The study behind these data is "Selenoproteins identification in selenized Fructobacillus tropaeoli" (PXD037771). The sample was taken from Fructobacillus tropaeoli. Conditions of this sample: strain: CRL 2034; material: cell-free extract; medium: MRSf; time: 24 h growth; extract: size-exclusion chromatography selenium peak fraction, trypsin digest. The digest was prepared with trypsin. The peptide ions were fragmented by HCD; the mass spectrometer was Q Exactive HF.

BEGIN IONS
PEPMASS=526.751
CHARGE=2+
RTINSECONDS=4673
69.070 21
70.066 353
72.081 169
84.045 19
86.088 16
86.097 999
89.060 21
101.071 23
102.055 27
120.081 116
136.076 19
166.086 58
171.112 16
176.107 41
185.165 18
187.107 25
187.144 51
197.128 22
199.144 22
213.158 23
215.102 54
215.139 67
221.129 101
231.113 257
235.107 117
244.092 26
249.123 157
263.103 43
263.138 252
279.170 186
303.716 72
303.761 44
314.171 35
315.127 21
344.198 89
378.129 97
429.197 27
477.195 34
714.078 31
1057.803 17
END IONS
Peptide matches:
1. DFDVVDVPF 99%
PTMs: none; Molecular formula: C50H69N9O16; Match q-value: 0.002; Organism: Fructobacillus tropaeoli; Cleavage: one end was not made by the enzyme
Assignments: 70.066 [immonium P], 72.081 [immonium V], 120.081 [immonium F], 166.086 [y1], 235.107 [a2], 263.103 [b2], 263.138 [y2], 314.171 [internal-DVV], 344.198 [y3-18], 378.129 [b3], 429.197 [internal-DVVD], 477.195 [b4]